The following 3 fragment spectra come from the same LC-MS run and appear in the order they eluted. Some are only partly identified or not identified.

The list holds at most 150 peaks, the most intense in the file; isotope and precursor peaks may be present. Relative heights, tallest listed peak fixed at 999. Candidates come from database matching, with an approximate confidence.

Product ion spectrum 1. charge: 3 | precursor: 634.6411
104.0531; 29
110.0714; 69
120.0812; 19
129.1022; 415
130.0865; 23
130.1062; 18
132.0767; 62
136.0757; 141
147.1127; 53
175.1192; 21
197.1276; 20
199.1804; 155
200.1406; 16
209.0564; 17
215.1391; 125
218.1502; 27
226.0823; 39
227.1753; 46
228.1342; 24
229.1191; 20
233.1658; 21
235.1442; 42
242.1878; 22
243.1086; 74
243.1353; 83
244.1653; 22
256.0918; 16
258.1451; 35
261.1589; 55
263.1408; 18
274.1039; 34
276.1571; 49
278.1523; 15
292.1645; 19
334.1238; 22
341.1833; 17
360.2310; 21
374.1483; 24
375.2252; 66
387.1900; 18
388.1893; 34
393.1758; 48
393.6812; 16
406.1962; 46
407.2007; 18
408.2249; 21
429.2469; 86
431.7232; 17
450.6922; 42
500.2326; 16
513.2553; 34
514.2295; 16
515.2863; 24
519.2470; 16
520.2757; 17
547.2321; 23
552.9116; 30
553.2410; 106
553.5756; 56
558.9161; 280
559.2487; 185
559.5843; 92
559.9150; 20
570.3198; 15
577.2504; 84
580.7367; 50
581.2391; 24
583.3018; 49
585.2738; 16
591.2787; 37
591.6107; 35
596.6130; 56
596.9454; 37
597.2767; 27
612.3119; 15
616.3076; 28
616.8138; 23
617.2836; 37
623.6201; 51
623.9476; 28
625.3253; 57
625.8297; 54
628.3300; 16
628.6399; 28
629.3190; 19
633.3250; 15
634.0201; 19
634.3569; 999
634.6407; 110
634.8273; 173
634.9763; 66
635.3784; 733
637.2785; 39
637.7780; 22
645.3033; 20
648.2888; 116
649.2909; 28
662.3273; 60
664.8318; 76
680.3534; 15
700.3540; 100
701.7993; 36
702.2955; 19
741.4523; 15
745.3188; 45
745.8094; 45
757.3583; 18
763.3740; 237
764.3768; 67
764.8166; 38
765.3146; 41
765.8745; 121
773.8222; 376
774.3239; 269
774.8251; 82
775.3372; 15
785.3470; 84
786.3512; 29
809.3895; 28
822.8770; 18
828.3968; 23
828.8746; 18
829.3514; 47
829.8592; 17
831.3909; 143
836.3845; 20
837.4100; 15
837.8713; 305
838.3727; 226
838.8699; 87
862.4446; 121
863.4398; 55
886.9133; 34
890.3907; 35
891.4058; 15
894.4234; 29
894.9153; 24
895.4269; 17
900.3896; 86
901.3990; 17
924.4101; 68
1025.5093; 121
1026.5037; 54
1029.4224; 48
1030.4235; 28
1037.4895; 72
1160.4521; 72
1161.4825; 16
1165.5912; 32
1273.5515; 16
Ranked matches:
1. LLKGSEIMEDHANC[+71.0371]NR at M+1 - highly likely, 90%
Ions assigned: Imm-M = 104.0531, Imm-H = 110.0714, y1 = 175.1192, a2 = 199.1804, b2 = 227.1753, internal GSE-H2O = 256.0918, internal GSE = 274.1039, internal GSEI = 387.1900, y6^2 = 393.1758, y6^2 13C = 393.6812, y7^2 = 450.6922, y14^3 = 558.9161, y14^3 13C = 559.2487, y14^3 13C2 = 559.5843, y14^3 13C3 = 559.9150, y4 = 577.2504, y9^2 = 580.7367, y9^2 13C = 581.2391, y15^3 = 596.6130, y15^3 13C = 596.9454, y15^3 13C2 = 597.2767, prec-NH3^3 = 628.6399, y10^2 = 637.2785, y10^2 13C = 637.7780, y5 = 648.2888, y5 13C = 649.2909, y11^2 = 701.7993, y11^2 13C = 702.2955, b7 = 741.4523, y12^2 = 745.3188, y13-H2O^2 = 764.8166, y13-NH3^2 = 765.3146, y13^2 = 773.8222, y13^2 13C = 774.3239, y13^2 13C2 = 774.8251, y6 = 785.3470, y6 13C = 786.3512, y14-H2O^2 = 828.8746, y14-NH3^2 = 829.3514, y14-NH3^2 13C = 829.8592, y14^2 = 837.8713, y14^2 13C = 838.3727, y14^2 13C2 = 838.8699, y15^2 = 894.4234, y7 = 900.3896, y7 13C = 901.3990, y8 = 1029.4224, y8 13C = 1030.4235, y9 = 1160.4521, y10 = 1273.5515

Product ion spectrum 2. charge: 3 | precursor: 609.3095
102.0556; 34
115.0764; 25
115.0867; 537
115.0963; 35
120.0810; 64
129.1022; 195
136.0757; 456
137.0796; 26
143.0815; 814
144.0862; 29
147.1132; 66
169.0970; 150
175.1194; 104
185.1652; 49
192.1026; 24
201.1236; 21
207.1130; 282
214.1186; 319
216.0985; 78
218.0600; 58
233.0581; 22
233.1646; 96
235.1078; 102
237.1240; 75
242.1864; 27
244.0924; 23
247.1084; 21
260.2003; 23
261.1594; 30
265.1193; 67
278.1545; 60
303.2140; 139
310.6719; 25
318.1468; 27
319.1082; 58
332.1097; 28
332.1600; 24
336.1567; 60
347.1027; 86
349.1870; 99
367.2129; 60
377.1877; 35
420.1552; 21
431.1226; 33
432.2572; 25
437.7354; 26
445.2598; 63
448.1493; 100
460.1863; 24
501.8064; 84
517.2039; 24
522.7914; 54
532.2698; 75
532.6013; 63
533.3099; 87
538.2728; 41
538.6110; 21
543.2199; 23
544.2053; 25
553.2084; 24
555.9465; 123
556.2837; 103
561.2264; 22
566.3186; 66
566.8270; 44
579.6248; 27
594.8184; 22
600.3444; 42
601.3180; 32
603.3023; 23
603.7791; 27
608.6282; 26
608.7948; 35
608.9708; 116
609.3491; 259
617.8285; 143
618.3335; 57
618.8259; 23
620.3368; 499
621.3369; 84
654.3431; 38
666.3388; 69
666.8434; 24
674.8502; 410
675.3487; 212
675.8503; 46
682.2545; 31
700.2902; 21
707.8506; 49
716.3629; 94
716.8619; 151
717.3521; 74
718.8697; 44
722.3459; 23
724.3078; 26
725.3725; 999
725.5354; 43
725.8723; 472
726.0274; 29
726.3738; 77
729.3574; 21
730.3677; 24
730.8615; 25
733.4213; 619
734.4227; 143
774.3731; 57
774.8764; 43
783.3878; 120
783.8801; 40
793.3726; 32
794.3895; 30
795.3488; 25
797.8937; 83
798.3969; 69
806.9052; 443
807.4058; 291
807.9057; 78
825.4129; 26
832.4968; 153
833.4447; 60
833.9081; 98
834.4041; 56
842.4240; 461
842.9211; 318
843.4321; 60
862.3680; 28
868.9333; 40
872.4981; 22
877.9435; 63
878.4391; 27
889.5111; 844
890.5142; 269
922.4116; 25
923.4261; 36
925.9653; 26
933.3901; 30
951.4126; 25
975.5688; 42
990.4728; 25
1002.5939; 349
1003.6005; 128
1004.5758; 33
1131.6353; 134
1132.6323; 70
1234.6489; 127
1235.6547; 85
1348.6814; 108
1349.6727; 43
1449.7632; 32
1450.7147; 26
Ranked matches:
1. AAAYTNCELGVLSTEKR - highly likely, 90%
Ions assigned: Imm-E = 102.0556, a2 = 115.0867, Imm-Y = 136.0757, Imm-Y 13C = 137.0796, b2 = 143.0815, b2 13C = 144.0862, y1 = 175.1194, internal LS = 201.1236, internal AY-CO = 207.1130, b3 = 214.1186, internal TN = 216.0985, internal NC = 218.0600, internal CE = 233.0581, internal AY = 235.1078, internal YT-CO = 237.1240, internal YT-H2O = 247.1084, internal YT = 265.1193, y2 = 303.2140, y5^2 = 310.6719, internal AYT-H2O = 318.1468, internal TNC = 319.1082, internal AYT = 336.1567, internal NCE = 347.1027, y6^2 = 367.2129, y3 = 432.2572, y8^2 = 445.2598, internal TNCE = 448.1493, internal NCEL = 460.1863, y9^2 = 501.8064, y4 = 533.3099, y14^3 = 538.2728, y14^3 13C = 538.6110, y10^2 = 566.3186, prec-H2O^3 = 603.3023, y11^2 = 617.8285, y11^2 13C = 618.3335, y5 = 620.3368, y5 13C = 621.3369, y12-NH3^2 = 666.3388, y12-NH3^2 13C = 666.8434, y12^2 = 674.8502, y12^2 13C = 675.3487, y12^2 13C2 = 675.8503, y13-H2O^2 = 716.3629, y13-NH3^2 = 716.8619, y13^2 = 725.3725, y13^2 13C = 725.8723, y13^2 13C2 = 726.3738, y6 = 733.4213, y6 13C = 734.4227, y14-H2O^2 = 797.8937, y14-H2O^2 13C = 798.3969, y14^2 = 806.9052, y14^2 13C = 807.4058, y14^2 13C2 = 807.9057, y7 = 832.4968, y15-NH3^2 = 833.9081, y15-NH3^2 13C = 834.4041, y15^2 = 842.4240, y15^2 13C = 842.9211, y16-H2O^2 = 868.9333, y16^2 = 877.9435, y16^2 13C = 878.4391, y8 = 889.5111, y8 13C = 890.5142, y9 = 1002.5939, y9 13C = 1003.6005, y10 = 1131.6353, y10 13C = 1132.6323, y11 = 1234.6489, y11 13C = 1235.6547, y12 = 1348.6814

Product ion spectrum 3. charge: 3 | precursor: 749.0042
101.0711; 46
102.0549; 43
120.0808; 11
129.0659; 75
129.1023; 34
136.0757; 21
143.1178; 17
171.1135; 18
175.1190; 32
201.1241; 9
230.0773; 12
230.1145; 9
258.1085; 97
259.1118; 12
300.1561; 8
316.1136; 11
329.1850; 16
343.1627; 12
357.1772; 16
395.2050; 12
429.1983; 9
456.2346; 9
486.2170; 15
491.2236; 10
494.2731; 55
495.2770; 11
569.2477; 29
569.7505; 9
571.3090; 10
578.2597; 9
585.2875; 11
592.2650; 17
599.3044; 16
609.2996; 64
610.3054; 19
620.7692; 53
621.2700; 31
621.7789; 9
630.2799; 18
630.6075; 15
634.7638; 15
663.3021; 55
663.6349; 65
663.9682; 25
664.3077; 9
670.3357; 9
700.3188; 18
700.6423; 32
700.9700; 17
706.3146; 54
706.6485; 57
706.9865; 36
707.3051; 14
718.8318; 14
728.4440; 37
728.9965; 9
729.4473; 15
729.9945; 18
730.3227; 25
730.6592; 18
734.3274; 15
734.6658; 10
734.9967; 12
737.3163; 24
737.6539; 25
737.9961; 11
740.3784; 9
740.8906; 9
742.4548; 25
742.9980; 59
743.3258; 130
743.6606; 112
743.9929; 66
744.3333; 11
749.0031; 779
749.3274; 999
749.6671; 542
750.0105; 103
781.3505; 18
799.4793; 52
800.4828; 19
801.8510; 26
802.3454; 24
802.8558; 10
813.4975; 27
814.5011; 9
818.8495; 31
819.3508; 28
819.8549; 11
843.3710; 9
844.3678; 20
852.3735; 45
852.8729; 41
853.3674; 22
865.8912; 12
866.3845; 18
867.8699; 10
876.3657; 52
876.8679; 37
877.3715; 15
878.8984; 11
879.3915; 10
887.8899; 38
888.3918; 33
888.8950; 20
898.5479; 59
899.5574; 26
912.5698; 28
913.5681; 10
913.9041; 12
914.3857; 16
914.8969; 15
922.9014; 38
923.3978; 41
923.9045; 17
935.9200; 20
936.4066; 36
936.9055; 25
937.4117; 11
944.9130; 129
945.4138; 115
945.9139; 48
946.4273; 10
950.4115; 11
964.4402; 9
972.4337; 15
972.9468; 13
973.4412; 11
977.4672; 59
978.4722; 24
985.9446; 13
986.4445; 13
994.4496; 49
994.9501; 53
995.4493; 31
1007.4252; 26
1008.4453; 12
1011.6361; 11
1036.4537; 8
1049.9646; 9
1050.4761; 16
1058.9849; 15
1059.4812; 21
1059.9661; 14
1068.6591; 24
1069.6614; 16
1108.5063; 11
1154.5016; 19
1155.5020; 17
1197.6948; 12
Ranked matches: not identified

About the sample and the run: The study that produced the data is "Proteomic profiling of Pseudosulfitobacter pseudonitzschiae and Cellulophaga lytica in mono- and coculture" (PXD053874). Species listed for the study: Cellulophaga lytica and Pseudosulfitobacter pseudonitzschiae. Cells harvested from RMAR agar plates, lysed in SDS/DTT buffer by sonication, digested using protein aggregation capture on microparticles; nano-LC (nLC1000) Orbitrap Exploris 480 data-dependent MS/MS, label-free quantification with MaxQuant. Sample conditions: material: cells from agar colonies; medium: RMAR agar (1.2% agar). Proteolysis was carried out with trypsin. Tandem mass spectra were obtained on Orbitrap Exploris 480 by means of HCD fragmentation.